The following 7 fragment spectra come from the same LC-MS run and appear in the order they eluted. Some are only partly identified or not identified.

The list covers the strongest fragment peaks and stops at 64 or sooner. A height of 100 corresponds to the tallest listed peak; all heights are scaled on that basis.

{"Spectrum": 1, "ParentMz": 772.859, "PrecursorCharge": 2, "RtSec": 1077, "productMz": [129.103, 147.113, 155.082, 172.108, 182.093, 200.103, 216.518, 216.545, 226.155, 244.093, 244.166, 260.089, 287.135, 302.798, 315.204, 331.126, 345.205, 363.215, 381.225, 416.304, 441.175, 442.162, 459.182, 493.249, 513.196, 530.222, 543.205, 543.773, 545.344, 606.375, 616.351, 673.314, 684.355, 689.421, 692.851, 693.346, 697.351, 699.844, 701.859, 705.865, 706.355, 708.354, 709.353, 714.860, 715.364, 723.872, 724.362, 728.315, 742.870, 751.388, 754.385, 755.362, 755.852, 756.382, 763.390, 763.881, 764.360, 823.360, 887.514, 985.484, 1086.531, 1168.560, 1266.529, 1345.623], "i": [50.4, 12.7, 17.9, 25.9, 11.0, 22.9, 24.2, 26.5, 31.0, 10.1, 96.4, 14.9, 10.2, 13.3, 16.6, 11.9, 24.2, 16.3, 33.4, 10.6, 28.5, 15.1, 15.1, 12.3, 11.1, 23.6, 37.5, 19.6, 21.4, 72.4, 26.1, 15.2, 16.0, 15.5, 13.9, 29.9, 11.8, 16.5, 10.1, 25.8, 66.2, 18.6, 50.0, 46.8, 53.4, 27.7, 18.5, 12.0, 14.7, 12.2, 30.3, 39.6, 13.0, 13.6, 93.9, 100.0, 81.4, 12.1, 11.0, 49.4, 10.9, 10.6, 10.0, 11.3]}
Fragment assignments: y1-H2O = 129.103, y1 = 147.113, a2 = 172.108, b2-H2O = 182.093, b2 = 200.103, y2-H2O = 226.155, y2 = 244.166, internal SGD = 260.089, b3 = 287.135, internal ASGD = 331.126, y3-H2O = 363.215, y3 = 381.225, b5-H2O = 441.175, b5-NH3 = 442.162, b5 = 459.182, y8^2 = 493.249, b6-NH3 = 543.205, y9^2 = 543.773, y5 = 606.375, y12^2 = 673.314, y6-H3PO4 = 689.421, precursor-H3PO4^2 = 723.872, precursor-NH3^2 = 764.360, y8-H3PO4 = 887.514, y8 = 985.484, y9 = 1086.531, y12 = 1345.623
Best match: QASGDTPTT(ph)PKHPK
Est. probability: 95%
Alternatives: none close
PTMs: phosphorylation on T9; Matched intensity: 44%

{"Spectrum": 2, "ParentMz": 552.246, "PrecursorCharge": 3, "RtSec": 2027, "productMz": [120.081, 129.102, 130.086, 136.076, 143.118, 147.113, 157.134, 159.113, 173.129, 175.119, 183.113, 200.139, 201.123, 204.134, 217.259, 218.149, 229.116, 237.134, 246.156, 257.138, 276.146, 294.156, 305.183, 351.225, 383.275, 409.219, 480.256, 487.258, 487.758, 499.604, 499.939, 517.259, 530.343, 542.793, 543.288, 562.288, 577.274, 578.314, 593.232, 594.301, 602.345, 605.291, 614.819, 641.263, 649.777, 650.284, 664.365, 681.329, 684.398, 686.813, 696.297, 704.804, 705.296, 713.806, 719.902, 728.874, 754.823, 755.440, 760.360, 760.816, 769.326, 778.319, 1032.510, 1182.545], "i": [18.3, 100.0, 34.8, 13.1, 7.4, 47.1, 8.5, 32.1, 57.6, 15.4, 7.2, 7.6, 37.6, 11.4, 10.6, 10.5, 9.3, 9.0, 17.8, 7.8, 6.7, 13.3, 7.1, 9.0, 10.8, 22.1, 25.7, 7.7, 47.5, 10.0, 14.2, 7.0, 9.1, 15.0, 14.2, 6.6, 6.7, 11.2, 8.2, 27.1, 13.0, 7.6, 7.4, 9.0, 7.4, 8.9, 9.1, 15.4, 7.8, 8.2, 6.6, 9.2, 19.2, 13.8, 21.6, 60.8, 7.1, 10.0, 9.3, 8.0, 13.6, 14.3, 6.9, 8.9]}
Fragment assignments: y1-H2O = 129.102, y1-NH3 = 130.086, y1 = 147.113, a2 = 201.123, b2 = 229.116, y11^2 = 593.232, y12-NH3^2 = 641.263, y12^2 = 649.777, y12^2 13C = 650.284, y13-H2O^2 = 704.804, y13-NH3^2 = 705.296, y13^2 = 713.806, y14-H2O^2 = 769.326, y14^2 = 778.319
Best match: VEQLGAEGNVEESQK with a calcium ion in place of two protons (+37.947 Da); the site is not settled
Est. probability: 40%
Alternatives: none close

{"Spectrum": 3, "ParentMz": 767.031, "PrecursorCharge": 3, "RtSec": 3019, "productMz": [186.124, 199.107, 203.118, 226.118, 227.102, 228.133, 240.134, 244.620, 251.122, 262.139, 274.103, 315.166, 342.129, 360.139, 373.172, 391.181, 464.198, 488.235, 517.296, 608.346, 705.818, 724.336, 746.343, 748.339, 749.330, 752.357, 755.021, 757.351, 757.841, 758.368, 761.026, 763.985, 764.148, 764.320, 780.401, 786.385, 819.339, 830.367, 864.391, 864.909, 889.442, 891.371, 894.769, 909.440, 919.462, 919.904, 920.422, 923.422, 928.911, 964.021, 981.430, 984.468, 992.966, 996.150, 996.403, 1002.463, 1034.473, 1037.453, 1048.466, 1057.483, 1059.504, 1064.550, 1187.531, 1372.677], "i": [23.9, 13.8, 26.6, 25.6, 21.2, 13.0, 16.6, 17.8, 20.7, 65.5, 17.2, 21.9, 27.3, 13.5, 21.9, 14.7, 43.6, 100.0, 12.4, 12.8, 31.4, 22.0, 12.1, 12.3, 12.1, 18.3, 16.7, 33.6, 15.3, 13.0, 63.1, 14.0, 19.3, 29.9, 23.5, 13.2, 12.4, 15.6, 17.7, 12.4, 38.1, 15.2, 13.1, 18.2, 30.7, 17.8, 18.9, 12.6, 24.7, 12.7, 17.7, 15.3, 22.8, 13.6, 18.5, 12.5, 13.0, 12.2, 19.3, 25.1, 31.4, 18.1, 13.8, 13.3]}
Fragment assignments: b2 = 186.124, b3 = 315.166, y5 = 517.296, b13^2 = 705.818, y15-H2O^2 = 748.339, y15^2 = 757.351, precursor-H2O^3 = 761.026, b7 = 786.385, y17^2 = 864.391, y9 = 889.442, y18-H2O^2 = 919.904, y18^2 = 928.911, b19-NH3^2 = 981.430, y19-NH3^2 = 984.468, y19^2 = 992.966, y20-H2O^2 = 1048.466, y20^2 = 1057.483
Best match: GKEKEVDGLLTSDPMGSPVSSK with a calcium ion in place of two protons (+37.947 Da); the site is not settled
Est. probability: 40%
Alternatives: none close

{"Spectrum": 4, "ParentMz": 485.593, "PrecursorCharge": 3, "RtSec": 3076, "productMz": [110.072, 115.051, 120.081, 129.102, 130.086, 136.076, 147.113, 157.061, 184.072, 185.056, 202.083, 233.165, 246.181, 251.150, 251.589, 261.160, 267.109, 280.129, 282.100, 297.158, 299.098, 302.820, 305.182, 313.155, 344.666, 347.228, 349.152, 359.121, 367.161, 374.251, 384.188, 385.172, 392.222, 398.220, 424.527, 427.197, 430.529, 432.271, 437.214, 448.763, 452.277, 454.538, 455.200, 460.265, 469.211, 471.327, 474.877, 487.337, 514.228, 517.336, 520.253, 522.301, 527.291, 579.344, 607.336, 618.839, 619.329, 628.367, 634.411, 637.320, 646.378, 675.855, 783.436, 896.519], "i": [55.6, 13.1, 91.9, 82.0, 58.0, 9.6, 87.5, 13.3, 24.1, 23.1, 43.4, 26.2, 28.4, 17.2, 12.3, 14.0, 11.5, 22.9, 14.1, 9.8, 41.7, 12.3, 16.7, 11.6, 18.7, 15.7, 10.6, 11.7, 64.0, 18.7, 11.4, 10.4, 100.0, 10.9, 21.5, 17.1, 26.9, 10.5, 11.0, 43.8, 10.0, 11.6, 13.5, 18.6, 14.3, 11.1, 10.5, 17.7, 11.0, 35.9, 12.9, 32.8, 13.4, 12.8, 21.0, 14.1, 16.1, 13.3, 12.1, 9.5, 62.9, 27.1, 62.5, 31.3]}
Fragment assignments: immonium H = 110.072, immonium F = 120.081, y1-H2O = 129.102, y1-NH3 = 130.086, y1 = 147.113, b2-H2O = 184.072, b2-NH3 = 185.056, b2 = 202.083, internal IF-CO = 233.165, y2 = 246.181, internal LH = 251.150, internal IF = 261.160, internal HE = 267.109, b3 = 299.098, y3 = 347.228, y7^2 = 392.222, internal FLH = 398.220, internal LHEG = 437.214, y8^2 = 448.763, y5 = 517.336, y9^2 = 522.301, y11-NH3^2 = 618.839, y6-H2O = 628.367, y6 = 646.378, y12-NH3^2 = 675.855, y7 = 783.436, y8 = 896.519
Best match: SNN(-nh3)IFLHEGLTVK
Est. probability: 70%
Alternatives: none close

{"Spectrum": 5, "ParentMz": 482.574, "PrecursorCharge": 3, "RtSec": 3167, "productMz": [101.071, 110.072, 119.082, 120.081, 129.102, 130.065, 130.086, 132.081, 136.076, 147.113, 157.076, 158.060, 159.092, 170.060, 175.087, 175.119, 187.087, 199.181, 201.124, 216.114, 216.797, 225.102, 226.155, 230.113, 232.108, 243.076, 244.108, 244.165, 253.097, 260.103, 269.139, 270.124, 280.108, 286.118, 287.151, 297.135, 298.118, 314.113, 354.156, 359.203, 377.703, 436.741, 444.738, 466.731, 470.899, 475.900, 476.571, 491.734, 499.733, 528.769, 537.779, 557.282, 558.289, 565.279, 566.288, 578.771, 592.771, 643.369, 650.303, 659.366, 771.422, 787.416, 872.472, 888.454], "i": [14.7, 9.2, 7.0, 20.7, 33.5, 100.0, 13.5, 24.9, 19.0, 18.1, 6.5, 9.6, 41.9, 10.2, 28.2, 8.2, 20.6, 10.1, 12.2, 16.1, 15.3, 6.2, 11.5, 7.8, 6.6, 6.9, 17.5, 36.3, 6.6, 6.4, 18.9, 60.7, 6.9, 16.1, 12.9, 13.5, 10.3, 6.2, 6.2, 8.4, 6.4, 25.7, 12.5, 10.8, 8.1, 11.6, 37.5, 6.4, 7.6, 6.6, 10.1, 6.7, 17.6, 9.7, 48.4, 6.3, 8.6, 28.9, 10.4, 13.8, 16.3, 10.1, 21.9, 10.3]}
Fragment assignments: a1 = 101.071, y1-H2O = 129.102, y1-NH3 = 130.086, y1 = 147.113, immonium W = 159.092, y2-H2O = 226.155, y2 = 244.165, a2 = 287.151, b2-H2O = 297.135, b2-NH3 = 298.118, b3-H2O = 354.156, y6-NH3^2 = 377.703, y7^2 = 436.741, precursor-H2O^3 = 476.571, b8-H2O^2 = 499.733, y8-H2O^2 = 528.769, y8^2 = 537.779, y9-H2O^2 = 557.282, y9^2 = 566.288, b9-H2O^2 = 592.771, y5 = 643.369, b10^2 = 650.303, y6 = 771.422, y7 = 872.472
Best match: QWGW(ox)TQGRWPK
Est. probability: 70%
Alternatives: none close

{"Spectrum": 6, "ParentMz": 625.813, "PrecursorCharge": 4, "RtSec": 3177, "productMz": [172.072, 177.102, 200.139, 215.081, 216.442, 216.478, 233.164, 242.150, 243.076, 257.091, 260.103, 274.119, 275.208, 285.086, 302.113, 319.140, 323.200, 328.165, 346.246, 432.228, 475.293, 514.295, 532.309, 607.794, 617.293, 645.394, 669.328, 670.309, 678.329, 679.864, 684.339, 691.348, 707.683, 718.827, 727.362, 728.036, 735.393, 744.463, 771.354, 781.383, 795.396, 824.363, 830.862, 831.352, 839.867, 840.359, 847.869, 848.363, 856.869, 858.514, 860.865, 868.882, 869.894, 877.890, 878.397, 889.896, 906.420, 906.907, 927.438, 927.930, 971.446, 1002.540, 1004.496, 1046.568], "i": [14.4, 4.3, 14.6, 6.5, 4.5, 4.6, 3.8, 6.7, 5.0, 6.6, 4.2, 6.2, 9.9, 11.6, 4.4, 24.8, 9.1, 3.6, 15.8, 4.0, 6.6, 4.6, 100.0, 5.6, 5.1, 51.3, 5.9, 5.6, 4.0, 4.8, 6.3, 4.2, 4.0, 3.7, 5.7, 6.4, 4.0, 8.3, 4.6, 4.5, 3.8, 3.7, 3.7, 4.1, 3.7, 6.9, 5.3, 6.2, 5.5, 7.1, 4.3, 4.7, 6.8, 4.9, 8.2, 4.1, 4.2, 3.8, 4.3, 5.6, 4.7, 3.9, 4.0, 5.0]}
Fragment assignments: b2 = 172.072, internal AK = 200.139, internal IQ = 242.150, y2 = 275.208, b3-NH3 = 302.113, b3 = 319.140, y6^2 = 323.200, y3 = 346.246, b4 = 432.228, y4 = 475.293, y5-H2O = 514.295, y5 = 532.309, y6 = 645.394, y13^2 = 679.864, b13-H2O^2 = 718.827, y20^3 = 728.036, y7 = 744.463, b14^2 = 771.354, y8 = 858.514, b16-H2O^2 = 869.894
Best match: NGFIQSLKDDPSQSTNVLGEAKK, carrying an aluminium ion in place of three protons (+23.958 Da) at an undetermined site
Est. probability: 90%
Alternatives: none close
Protein: Immunoglobulin G-binding protein A (spa, P38507)

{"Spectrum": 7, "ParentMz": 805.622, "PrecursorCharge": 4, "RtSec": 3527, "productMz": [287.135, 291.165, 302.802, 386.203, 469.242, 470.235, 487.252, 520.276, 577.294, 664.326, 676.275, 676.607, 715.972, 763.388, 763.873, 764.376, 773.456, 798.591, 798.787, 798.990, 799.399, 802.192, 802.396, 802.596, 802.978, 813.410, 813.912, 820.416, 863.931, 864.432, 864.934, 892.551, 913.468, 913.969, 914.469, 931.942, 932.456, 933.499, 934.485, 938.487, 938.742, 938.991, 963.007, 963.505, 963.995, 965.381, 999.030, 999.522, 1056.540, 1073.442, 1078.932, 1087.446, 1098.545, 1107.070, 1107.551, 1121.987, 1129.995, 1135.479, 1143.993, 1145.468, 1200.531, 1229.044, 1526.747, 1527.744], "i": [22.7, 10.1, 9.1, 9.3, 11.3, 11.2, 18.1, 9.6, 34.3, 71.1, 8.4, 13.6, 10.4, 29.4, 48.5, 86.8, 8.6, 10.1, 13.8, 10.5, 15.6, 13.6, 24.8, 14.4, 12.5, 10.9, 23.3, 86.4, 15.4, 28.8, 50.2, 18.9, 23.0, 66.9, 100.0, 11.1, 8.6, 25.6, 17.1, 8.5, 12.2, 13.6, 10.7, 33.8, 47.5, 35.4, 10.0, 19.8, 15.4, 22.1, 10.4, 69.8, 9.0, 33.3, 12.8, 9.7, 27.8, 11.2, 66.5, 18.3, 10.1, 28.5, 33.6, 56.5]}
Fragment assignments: internal GGTA = 287.135, y3 = 291.165, internal EPFL = 487.252, y6 = 520.276, y7 = 577.294, y8 = 664.326, y9 = 763.388, y10-H2O = 802.396, y10 = 820.416, y19-NH3^2 = 864.432, y19-NH3^2 13C = 864.934, y11 = 933.499, b18^2 = 965.381, b20-NH3^2 = 1078.932, b20^2 = 1087.446, b21-NH3^2 = 1135.479, b21^2 = 1143.993, b22^2 = 1200.531, b23^2 = 1229.044
Best match: AGDSEQTLQNHQQPNGGEPFLIGVSGGTASGK + a calcium ion in place of two protons (+37.947 Da) (site open)
Est. probability: 40%
Alternatives: none close

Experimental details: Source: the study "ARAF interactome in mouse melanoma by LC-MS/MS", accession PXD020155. organism=Mus musculus. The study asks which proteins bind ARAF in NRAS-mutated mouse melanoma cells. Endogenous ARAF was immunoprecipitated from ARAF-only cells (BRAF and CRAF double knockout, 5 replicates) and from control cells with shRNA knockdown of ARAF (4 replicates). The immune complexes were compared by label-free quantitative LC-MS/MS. Digest: trypsin. Fragmentation: HCD; instrument: Q Exactive HF-X.